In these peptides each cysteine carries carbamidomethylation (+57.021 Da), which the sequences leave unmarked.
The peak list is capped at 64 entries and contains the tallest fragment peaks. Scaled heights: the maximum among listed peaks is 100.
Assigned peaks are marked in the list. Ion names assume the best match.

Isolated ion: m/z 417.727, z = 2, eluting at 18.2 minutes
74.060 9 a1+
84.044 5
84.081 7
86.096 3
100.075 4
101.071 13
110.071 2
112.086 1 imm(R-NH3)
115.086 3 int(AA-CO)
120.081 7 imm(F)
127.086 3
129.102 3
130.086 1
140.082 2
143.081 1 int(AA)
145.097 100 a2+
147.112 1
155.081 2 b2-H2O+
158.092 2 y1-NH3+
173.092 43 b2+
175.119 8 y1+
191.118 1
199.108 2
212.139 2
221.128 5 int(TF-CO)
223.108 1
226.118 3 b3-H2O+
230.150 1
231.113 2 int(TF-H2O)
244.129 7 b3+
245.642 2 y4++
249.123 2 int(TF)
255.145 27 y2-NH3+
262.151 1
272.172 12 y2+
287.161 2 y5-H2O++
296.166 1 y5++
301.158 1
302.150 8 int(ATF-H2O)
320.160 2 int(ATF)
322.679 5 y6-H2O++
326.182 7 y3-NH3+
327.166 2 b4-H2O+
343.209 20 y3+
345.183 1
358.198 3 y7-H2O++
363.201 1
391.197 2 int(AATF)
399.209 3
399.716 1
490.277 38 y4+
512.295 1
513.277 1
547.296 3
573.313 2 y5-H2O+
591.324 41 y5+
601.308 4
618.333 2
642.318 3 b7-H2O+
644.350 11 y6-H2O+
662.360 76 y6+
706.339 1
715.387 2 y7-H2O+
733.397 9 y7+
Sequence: TAATFAPR
Confidence: 0.99
PTMs: none
Chemical formula: C37H59N11O11
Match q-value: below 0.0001
Protein match: Transcriptional repressor (KIW84_032277, A0A9D5B1G6)
Protein positions: 88-95
Species: Pisum sativum

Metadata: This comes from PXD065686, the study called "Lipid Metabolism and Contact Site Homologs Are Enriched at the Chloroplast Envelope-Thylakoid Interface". Species: Lathyrus oleraceus. The sample: material: chloroplast membrane fraction; extract: sucrose gradient membrane fraction, in-gel tryptic digest. Peptides were generated by digestion with trypsin. What were the spectra measured on? Orbitrap Eclipse.